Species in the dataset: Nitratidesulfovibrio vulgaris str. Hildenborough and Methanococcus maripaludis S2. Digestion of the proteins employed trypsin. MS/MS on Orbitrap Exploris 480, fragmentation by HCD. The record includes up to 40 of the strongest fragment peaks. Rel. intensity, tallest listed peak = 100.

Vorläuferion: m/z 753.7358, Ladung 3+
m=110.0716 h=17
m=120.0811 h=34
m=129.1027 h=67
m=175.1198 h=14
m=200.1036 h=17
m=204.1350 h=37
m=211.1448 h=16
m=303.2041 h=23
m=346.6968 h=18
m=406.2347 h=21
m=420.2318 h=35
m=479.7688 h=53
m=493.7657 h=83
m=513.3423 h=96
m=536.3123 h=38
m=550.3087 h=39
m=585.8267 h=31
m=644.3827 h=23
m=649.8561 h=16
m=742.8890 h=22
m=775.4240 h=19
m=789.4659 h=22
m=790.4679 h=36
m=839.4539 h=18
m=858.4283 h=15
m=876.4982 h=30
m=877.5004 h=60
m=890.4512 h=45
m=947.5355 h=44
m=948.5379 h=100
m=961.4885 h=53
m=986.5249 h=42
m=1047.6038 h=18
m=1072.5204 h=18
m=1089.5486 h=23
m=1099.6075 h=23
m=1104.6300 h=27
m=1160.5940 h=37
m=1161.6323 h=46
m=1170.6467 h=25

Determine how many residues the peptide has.
21 residues in total.

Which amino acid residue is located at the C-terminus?
Lysine [K].

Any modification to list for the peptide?
Nope.

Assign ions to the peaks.
204.1350: y2
303.2041: y3
513.3423: y5
644.3827: y6
775.4240: y7
890.4512: y8
961.4885: y9
1089.5486: y10
1160.5940: y11
346.6968: b7^2+
839.4539: b8
420.2318: b8^2+
986.5249: b9
493.7657: b9^2+
1099.6075: b10
550.3087: b10^2+
1170.6467: b11
585.8267: b11^2+
649.8561: b12^2+
742.8890: b14^2+
129.1027: y1-H2O
1072.5204: y10-NH3
200.1036: internal AQ
211.1448: internal PL
110.0716: Imm-H
120.0811: Imm-F

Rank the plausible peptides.
1) KIANAHGFFIAQADMMPLVGK 99%